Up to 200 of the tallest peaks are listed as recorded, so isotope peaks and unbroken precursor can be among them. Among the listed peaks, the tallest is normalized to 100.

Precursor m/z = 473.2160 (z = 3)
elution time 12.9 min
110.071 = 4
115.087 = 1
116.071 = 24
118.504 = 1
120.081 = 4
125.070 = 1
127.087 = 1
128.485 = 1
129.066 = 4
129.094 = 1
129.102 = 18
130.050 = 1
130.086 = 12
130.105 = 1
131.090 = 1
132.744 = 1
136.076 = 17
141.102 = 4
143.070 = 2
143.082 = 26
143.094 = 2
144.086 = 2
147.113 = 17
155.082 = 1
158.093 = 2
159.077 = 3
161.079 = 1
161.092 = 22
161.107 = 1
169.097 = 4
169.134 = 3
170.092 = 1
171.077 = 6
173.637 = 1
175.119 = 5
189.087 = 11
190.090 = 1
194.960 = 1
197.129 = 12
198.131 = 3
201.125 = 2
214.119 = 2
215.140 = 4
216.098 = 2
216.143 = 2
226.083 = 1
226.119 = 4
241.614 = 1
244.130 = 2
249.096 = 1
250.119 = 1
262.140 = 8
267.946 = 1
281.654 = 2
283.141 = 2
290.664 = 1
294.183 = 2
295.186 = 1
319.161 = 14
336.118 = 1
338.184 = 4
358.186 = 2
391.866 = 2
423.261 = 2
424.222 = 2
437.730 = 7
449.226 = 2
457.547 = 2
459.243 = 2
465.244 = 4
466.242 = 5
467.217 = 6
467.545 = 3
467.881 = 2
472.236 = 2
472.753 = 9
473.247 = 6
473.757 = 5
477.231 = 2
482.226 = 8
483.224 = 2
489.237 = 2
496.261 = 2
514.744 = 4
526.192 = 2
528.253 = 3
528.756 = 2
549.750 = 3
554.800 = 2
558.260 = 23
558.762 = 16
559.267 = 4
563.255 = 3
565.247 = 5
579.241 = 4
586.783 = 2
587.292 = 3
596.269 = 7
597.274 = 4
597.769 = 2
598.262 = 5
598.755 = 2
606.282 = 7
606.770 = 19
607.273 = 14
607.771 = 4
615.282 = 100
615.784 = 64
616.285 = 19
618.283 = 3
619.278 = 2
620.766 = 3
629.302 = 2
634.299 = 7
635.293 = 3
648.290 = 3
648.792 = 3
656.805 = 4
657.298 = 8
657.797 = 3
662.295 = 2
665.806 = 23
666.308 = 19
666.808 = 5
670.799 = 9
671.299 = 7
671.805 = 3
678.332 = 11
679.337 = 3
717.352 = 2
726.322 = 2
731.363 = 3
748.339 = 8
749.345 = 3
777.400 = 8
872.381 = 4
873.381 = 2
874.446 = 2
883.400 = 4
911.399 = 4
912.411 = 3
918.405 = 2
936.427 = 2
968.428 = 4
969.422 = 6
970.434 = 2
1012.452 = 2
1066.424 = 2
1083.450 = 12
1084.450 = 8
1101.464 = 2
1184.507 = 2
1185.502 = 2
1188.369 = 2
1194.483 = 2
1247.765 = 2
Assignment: STNSRFENYGDK (confidence 0.99)
Modifications: none
Elemental formula: C59H88N18O23
Precursor error: -0.6 ppm
Bond coverage: 10 of 11
From protein: Heterogeneous nuclear ribonucleoprotein U-like protein 1 (HNRNPUL1, Q9BUJ2)
Residues: 311-322
Protein's organism: Homo sapiens
Precursor neutral mass: 1416.626 Da
Marked peaks: y10 2+ at 615.282; y10 2+ iso1 at 615.784; y11 2+ at 665.806; y9 2+ at 558.260; a2 at 161.092; y10-NH3 2+ at 606.770; y11 2+ iso1 at 666.308; y10 2+ iso2 at 616.285; y1-H2O at 129.102; y1 at 147.113; immonium Y at 136.076; y9 2+ iso1 at 558.762; y10-NH3 2+ iso1 at 607.273; y3 at 319.161; y1-NH3 at 130.086; b2 at 189.087; y2 at 262.140; y4 at 482.226; y11-NH3 2+ at 657.298; y10-H2O 2+ at 606.282; y5 at 596.269; precursor-H2O 3+ at 467.217; b2-H2O at 171.077; y11 2+ iso2 at 666.808; y11-H2O 2+ at 656.805; y9 2+ iso2 at 559.267; y5 iso1 at 597.274; immonium F at 120.081; y8 2+ at 514.744; y10-NH3 2+ iso2 at 607.771; y7 at 872.381; y5-NH3 at 579.241; y11-NH3 2+ iso1 at 657.797; precursor-NH3 3+ at 467.545; y9-NH3 2+ at 549.750; b5-H2O at 528.253; y7 iso1 at 873.381; y2-H2O at 244.130; internal-NSR at 358.186; internal-TN at 216.098; precursor-NH3 3+ iso1 at 467.881; b8 at 936.427; b8-H2O at 918.405; internal-YGD at 336.118; y4 2+ at 241.614; y1-NH3 iso1 at 131.090; b2 iso1 at 190.090; y1-H2O iso1 at 130.105

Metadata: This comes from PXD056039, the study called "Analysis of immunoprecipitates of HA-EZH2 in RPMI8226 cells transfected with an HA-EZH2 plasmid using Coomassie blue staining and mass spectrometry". Species of origin: Homo sapiens. Sample details: strain: RPMI8226; material: myeloma cell line immunoprecipitate; genotype: transfected with HA-EZH2 plasmid; treatment: anti-HA immunoprecipitation (bait HA-EZH2); extract: anti-HA immunoprecipitate, SDS-PAGE gel band, trypsin digest. Digestion protease: trypsin. Peptides were fragmented with HCD and the spectra were recorded on LTQ Orbitrap.